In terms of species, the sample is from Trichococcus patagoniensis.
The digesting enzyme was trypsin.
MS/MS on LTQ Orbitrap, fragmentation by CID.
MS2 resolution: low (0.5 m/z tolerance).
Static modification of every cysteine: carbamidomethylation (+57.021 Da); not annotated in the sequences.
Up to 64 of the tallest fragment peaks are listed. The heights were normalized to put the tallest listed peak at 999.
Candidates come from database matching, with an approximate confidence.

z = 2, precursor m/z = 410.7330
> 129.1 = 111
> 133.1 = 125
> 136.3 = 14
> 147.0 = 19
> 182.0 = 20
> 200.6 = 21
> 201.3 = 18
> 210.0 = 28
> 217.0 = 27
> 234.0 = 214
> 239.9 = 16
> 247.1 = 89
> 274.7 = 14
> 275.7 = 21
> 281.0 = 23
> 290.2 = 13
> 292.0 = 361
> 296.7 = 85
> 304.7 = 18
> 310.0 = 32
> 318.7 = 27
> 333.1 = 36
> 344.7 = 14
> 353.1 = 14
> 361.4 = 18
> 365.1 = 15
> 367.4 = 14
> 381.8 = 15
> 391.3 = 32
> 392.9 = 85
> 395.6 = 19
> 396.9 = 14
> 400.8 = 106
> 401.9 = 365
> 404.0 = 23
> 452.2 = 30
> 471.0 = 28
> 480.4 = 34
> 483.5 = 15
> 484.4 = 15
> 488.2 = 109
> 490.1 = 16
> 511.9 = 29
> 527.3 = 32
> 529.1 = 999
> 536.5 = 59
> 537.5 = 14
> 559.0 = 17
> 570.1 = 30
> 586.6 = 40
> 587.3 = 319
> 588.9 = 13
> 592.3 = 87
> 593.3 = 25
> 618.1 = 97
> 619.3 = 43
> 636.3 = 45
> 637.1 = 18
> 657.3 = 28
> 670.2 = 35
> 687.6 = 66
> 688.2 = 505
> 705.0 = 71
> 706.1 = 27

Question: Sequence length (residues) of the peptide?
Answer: The peptide has 7 residues.

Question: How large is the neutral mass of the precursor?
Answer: Mass (neutral) 819.451 Da, computed as (m/z − 1.00728) × 2.

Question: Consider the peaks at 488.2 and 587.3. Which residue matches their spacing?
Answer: A difference of 99.1 is observed; it matches valine (V), residue mass 99.1.

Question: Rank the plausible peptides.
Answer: YKPVVTN (95%)

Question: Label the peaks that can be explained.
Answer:
y5	529.1
b6	688.2
prec-H2O^2+	401.9
b2	292.0
b5	587.3
y2	234.0
y1	133.1
b4	488.2
y3	333.1
b6-H2O	670.2
y6	657.3
y2-NH3	217.0